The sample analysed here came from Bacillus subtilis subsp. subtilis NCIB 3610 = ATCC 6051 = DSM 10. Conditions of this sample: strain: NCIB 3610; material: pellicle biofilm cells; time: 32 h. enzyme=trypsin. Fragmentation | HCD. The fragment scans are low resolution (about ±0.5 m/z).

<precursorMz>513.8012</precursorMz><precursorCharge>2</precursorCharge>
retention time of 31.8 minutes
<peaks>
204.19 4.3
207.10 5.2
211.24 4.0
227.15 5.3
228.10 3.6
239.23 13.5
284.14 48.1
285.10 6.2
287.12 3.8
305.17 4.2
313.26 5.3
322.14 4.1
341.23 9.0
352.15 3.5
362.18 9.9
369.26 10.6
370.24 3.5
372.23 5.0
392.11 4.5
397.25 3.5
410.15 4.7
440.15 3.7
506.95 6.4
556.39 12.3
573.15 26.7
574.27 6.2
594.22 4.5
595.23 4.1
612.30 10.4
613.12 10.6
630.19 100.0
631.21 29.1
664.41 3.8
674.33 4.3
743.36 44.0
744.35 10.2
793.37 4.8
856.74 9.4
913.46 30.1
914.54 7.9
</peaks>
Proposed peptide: IGLIGPNGTGK (prob. 0.99)
Modifications: none; Formula: C45H79N13O14; Theoretical neutral mass: 1025.5869 Da; Intensity explained: 71%; Taxon: Bacillus subtilis
Assignments:
<peaks>
204.19 4.3 [y(2)]
207.10 5.2 [unknown]
211.24 4.0 [unknown]
227.15 5.3 [unknown]
228.10 3.6 [unknown]
239.23 13.5 [unknown]
284.14 48.1 [b(3)]
285.10 6.2 [unknown]
287.12 3.8 [unknown]
305.17 4.2 [y(3)]
313.26 5.3 [unknown]
322.14 4.1 [unknown]
341.23 9.0 [unknown]
352.15 3.5 [unknown]
362.18 9.9 [y(4)]
369.26 10.6 [a(4)]
370.24 3.5 [unknown]
372.23 5.0 [y(8)++]
392.11 4.5 [unknown]
397.25 3.5 [b(4)]
410.15 4.7 [unknown]
440.15 3.7 [unknown]
506.95 6.4 [unknown]
556.39 12.3 [unknown]
573.15 26.7 [y(6)]
574.27 6.2 [y(6) isotope]
594.22 4.5 [unknown]
595.23 4.1 [unknown]
612.30 10.4 [y(7)-H2O]
613.12 10.6 [unknown]
630.19 100.0 [y(7)]
631.21 29.1 [y(7) isotope]
664.41 3.8 [unknown]
674.33 4.3 [unknown]
743.36 44.0 [y(8)]
744.35 10.2 [y(8) isotope]
793.37 4.8 [unknown]
856.74 9.4 [unknown]
913.46 30.1 [y(10)]
914.54 7.9 [y(10) isotope]
</peaks>